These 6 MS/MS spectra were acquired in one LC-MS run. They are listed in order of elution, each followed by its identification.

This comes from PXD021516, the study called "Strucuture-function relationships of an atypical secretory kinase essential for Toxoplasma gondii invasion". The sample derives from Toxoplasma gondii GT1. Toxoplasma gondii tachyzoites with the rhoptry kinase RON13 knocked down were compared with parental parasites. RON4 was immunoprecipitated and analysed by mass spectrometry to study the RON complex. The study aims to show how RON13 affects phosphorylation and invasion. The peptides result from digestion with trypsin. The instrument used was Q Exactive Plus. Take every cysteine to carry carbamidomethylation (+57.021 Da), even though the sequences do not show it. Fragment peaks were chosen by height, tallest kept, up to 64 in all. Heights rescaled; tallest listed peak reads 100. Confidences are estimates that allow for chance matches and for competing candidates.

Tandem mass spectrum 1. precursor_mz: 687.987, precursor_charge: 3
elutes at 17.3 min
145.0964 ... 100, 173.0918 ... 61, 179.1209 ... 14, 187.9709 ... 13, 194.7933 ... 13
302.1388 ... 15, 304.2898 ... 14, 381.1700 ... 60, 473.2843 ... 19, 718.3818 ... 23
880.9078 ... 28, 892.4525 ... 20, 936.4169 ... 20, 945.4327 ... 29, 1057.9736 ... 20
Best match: TAESQETQHSASSSSAAGVAR (very likely, 90%)
Calculated mass: 2060.9359 Da
Intensity explained: 70%
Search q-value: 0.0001
Residues whose order the peaks leave open: T1-A2, S4-A11, S14-A16, A17-R21
Assigned peaks:
145.0964 ... 100 "a2", 173.0918 ... 61 "b2", 179.1209 ... 14 "?", 187.9709 ... 13 "?", 194.7933 ... 13 "?"
302.1388 ... 15 "b3", 304.2898 ... 14 "?", 381.1700 ... 60 "?", 473.2843 ... 19 "y5", 718.3818 ... 23 "y8"
880.9078 ... 28 "y18++", 892.4525 ... 20 "y10", 936.4169 ... 20 "y19-H2O++", 945.4327 ... 29 "y19++", 1057.9736 ... 20 "?"

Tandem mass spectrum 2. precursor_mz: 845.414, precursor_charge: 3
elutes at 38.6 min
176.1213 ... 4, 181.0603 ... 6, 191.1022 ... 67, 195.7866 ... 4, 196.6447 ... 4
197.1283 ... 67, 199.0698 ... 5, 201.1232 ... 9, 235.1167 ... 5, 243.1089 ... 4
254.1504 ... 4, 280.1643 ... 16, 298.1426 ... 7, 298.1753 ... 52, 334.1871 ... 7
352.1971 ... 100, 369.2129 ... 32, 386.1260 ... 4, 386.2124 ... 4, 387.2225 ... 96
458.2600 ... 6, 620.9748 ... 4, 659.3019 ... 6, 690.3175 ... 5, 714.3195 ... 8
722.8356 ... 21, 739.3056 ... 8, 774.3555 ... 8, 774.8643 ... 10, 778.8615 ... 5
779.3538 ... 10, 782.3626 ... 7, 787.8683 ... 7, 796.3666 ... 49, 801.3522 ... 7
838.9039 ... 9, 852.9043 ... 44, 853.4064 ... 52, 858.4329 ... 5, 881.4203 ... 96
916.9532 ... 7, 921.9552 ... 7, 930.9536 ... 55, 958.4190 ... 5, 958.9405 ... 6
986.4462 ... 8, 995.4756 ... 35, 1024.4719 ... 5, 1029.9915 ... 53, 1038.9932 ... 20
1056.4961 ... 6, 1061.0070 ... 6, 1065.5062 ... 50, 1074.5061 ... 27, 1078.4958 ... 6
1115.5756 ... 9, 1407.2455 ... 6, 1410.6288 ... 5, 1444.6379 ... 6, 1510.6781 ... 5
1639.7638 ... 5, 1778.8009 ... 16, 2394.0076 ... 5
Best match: TLHPGNSGNAEHTQFLGVESAPVTA (very likely, 90%)
Calculated mass: 2533.2197 Da
Intensity explained: 82%
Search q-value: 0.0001
Residues whose order the peaks leave open: T1-H3, P4-E11, H12-Q14, P22-V23, T24-A25
Assigned peaks:
176.1213 ... 4 "?", 181.0603 ... 6 "?", 191.1022 ... 67 "y2", 195.7866 ... 4 "?", 196.6447 ... 4 "?"
197.1283 ... 67 "b2-H2O", 199.0698 ... 5 "?", 201.1232 ... 9 "VT internal", 235.1167 ... 5 "HP internal", 243.1089 ... 4 "GNA internal"
254.1504 ... 4 "?", 280.1643 ... 16 "PVT-H2O internal", 298.1426 ... 7 "?", 298.1753 ... 52 "PVT internal", 334.1871 ... 7 "b3-H2O"
352.1971 ... 100 "b3", 369.2129 ... 32 "y4-H2O", 386.1260 ... 4 "?", 386.2124 ... 4 "?", 387.2225 ... 96 "y4"
458.2600 ... 6 "y5", 620.9748 ... 4 "?", 659.3019 ... 6 "?", 690.3175 ... 5 "b7-NH3", 714.3195 ... 8 "b14-NH3++"
722.8356 ... 21 "b14++", 739.3056 ... 8 "?", 774.3555 ... 8 "?", 774.8643 ... 10 "?", 778.8615 ... 5 "?"
779.3538 ... 10 "?", 782.3626 ... 7 "?", 787.8683 ... 7 "?", 796.3666 ... 49 "b15++", 801.3522 ... 7 "?"
838.9039 ... 9 "?", 852.9043 ... 44 "b16++", 853.4064 ... 52 "b16++ M+1", 858.4329 ... 5 "?", 881.4203 ... 96 "b17++"
916.9532 ... 7 "?", 921.9552 ... 7 "b18-H2O++", 930.9536 ... 55 "b18++", 958.4190 ... 5 "?", 958.9405 ... 6 "?"
986.4462 ... 8 "?", 995.4756 ... 35 "b19++", 1024.4719 ... 5 "?", 1029.9915 ... 53 "b20-H2O++", 1038.9932 ... 20 "b20++"
1056.4961 ... 6 "?", 1061.0070 ... 6 "?", 1065.5062 ... 50 "b21-H2O++", 1074.5061 ... 27 "b21++", 1078.4958 ... 6 "b11"
1115.5756 ... 9 "?", 1407.2455 ... 6 "?", 1410.6288 ... 5 "?", 1444.6379 ... 6 "b14", 1510.6781 ... 5 "?"
1639.7638 ... 5 "?", 1778.8009 ... 16 "?", 2394.0076 ... 5 "?"

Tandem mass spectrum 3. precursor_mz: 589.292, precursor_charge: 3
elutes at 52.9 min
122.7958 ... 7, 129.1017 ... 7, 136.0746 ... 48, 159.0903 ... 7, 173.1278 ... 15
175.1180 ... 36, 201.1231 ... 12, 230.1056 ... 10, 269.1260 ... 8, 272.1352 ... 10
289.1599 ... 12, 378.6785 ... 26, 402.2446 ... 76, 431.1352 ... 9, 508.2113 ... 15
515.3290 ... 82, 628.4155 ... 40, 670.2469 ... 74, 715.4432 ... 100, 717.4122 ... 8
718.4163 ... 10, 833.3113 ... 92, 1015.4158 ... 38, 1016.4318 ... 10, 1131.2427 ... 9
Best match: VCGFECIQGSLLNLR (very likely, 90%)
Calculated mass: 1764.8651 Da
Intensity explained: 47%
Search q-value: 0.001
Residues whose order the peaks leave open: V1-G9, N13-L14
Assigned peaks:
122.7958 ... 7 "?", 129.1017 ... 7 "?", 136.0746 ... 48 "?", 159.0903 ... 7 "?", 173.1278 ... 15 "SL-CO internal"
175.1180 ... 36 "y1", 201.1231 ... 12 "SL internal", 230.1056 ... 10 "?", 269.1260 ... 8 "?", 272.1352 ... 10 "?"
289.1599 ... 12 "?", 378.6785 ... 26 "?", 402.2446 ... 76 "y3", 431.1352 ... 9 "?", 508.2113 ... 15 "?"
515.3290 ... 82 "y4", 628.4155 ... 40 "y5", 670.2469 ... 74 "?", 715.4432 ... 100 "y6", 717.4122 ... 8 "?"
718.4163 ... 10 "?", 833.3113 ... 92 "?", 1015.4158 ... 38 "?", 1016.4318 ... 10 "?", 1131.2427 ... 9 "?"

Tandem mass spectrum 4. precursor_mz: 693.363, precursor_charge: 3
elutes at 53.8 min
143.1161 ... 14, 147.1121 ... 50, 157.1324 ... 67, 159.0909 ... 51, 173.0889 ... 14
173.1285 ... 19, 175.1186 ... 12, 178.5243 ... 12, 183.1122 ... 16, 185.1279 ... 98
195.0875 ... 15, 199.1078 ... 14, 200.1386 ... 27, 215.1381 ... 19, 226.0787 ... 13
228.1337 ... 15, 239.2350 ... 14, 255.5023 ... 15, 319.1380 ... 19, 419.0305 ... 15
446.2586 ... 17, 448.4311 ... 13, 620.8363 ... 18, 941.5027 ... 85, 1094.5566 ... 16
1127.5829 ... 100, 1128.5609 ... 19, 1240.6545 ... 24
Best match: LAATYNGFLWASSHLGEIK (very likely, 90%)
Calculated mass: 2077.0633 Da
Intensity explained: 65%
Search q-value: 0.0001
Residues whose order the peaks leave open: L1-A2, A3-F8, A11-L15, G16-I18
Assigned peaks:
143.1161 ... 14 "?", 147.1121 ... 50 "y1", 157.1324 ... 67 "a2", 159.0909 ... 51 "W immonium", 173.0889 ... 14 "?"
173.1285 ... 19 "?", 175.1186 ... 12 "?", 178.5243 ... 12 "?", 183.1122 ... 16 "?", 185.1279 ... 98 "b2"
195.0875 ... 15 "?", 199.1078 ... 14 "?", 200.1386 ... 27 "?", 215.1381 ... 19 "?", 226.0787 ... 13 "?"
228.1337 ... 15 "?", 239.2350 ... 14 "?", 255.5023 ... 15 "?", 319.1380 ... 19 "NGF internal", 419.0305 ... 15 "?"
446.2586 ... 17 "y4", 448.4311 ... 13 "?", 620.8363 ... 18 "y11++", 941.5027 ... 85 "y9", 1094.5566 ... 16 "?"
1127.5829 ... 100 "y10", 1128.5609 ... 19 "?", 1240.6545 ... 24 "y11"

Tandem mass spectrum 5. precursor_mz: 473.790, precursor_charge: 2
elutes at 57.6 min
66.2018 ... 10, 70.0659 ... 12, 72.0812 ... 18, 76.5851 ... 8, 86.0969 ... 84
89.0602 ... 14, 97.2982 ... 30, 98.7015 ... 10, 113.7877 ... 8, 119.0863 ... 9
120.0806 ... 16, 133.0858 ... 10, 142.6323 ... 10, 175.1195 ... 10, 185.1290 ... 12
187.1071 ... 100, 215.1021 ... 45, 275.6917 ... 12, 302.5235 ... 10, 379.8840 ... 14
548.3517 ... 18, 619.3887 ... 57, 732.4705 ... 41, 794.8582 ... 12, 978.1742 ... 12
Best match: DVLAFLLR (near certain, 99%)
Calculated mass: 945.5648 Da
Intensity explained: 69%
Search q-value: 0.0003
Residues whose order the peaks leave open: D1-V2, F5-L7
Assigned peaks:
66.2018 ... 10 "?", 70.0659 ... 12 "?", 72.0812 ... 18 "V immonium", 76.5851 ... 8 "?", 86.0969 ... 84 "L/I immonium"
89.0602 ... 14 "?", 97.2982 ... 30 "?", 98.7015 ... 10 "?", 113.7877 ... 8 "?", 119.0863 ... 9 "?"
120.0806 ... 16 "F immonium", 133.0858 ... 10 "?", 142.6323 ... 10 "?", 175.1195 ... 10 "y1", 185.1290 ... 12 "LA internal"
187.1071 ... 100 "a2", 215.1021 ... 45 "b2", 275.6917 ... 12 "?", 302.5235 ... 10 "?", 379.8840 ... 14 "?"
548.3517 ... 18 "y4", 619.3887 ... 57 "y5", 732.4705 ... 41 "y6", 794.8582 ... 12 "?", 978.1742 ... 12 "?"

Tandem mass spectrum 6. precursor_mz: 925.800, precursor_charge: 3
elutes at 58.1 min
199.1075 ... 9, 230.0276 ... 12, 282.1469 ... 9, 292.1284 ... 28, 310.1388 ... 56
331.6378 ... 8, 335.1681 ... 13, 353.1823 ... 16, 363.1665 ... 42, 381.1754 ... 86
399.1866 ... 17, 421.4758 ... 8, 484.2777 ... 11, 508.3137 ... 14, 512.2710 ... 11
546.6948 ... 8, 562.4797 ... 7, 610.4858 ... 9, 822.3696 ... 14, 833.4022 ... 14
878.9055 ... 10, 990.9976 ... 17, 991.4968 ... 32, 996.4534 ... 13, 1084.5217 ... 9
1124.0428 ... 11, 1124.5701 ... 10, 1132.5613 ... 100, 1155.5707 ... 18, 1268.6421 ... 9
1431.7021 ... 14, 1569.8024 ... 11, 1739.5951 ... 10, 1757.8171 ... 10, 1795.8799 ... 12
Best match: EPTAIPWGQAGVHYICESTGIFLTK (very likely, 90%)
Calculated mass: 2774.3738 Da
Intensity explained: 61%
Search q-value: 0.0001
Residues whose order the peaks leave open: E1-A4, P6-W7, G8-Q9, A10-H13, C16-I21, F22-K25
Assigned peaks:
199.1075 ... 9 "a2", 230.0276 ... 12 "?", 282.1469 ... 9 "?", 292.1284 ... 28 "?", 310.1388 ... 56 "b3-H2O"
331.6378 ... 8 "?", 335.1681 ... 13 "?", 353.1823 ... 16 "?", 363.1665 ... 42 "?", 381.1754 ... 86 "b4-H2O"
399.1866 ... 17 "b4", 421.4758 ... 8 "?", 484.2777 ... 11 "a5", 508.3137 ... 14 "y4", 512.2710 ... 11 "b5"
546.6948 ... 8 "?", 562.4797 ... 7 "?", 610.4858 ... 9 "?", 822.3696 ... 14 "?", 833.4022 ... 14 "?"
878.9055 ... 10 "?", 990.9976 ... 17 "y18++", 991.4968 ... 32 "y18++ M+1", 996.4534 ... 13 "?", 1084.5217 ... 9 "?"
1124.0428 ... 11 "y20-NH3++", 1124.5701 ... 10 "?", 1132.5613 ... 100 "y20++", 1155.5707 ... 18 "y10", 1268.6421 ... 9 "y11"
1431.7021 ... 14 "y12", 1569.8024 ... 11 "?", 1739.5951 ... 10 "?", 1757.8171 ... 10 "?", 1795.8799 ... 12 "y16"